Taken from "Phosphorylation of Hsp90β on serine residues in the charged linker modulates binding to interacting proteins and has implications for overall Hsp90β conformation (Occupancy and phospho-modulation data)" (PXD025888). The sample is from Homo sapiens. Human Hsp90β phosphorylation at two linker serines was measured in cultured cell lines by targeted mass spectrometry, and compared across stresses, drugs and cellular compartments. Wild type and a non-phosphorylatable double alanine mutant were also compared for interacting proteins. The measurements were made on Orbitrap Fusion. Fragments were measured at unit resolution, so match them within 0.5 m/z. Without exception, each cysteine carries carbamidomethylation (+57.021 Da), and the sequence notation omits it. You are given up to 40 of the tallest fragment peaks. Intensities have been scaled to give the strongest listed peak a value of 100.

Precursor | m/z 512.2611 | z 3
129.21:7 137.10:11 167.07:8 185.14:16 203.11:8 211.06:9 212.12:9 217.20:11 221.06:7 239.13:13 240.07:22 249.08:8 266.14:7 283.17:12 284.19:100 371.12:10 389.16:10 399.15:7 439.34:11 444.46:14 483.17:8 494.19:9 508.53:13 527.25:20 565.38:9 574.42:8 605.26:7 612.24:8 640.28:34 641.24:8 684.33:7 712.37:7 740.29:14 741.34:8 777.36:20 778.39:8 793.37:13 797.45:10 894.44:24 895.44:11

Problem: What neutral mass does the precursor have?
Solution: 1533.761 Da, obtained as 3 × (m/z − 1.00728).

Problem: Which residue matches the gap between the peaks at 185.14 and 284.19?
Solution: The spacing of 99.05 matches valine (V), whose residue mass is 99.07.

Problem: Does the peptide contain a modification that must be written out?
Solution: Yes. Modification entry: a heavy SILAC label on R12.

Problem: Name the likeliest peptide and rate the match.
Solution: QQMLEQHLQDVR[+10.0083] 99%

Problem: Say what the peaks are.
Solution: 185.14 = y1; 284.19 = y2; 399.15 = y3; 527.25 = y4; 640.28 = y5; 777.36 = y6; 389.16 = y6^2; 574.42 = y9^2; 129.21 = b2^2; 167.07 = y1-H2O; 266.14 = y2-H2O; 444.46 = y7-H2O^2; 565.38 = y9-H2O^2; 239.13 = b2-H2O; 240.07 = b2-NH3; 483.17 = b4-H2O; 612.24 = b5-H2O; 740.29 = b6-H2O; 439.34 = b7-H2O^2; 641.24 = y5 iso1; 778.39 = y6 iso1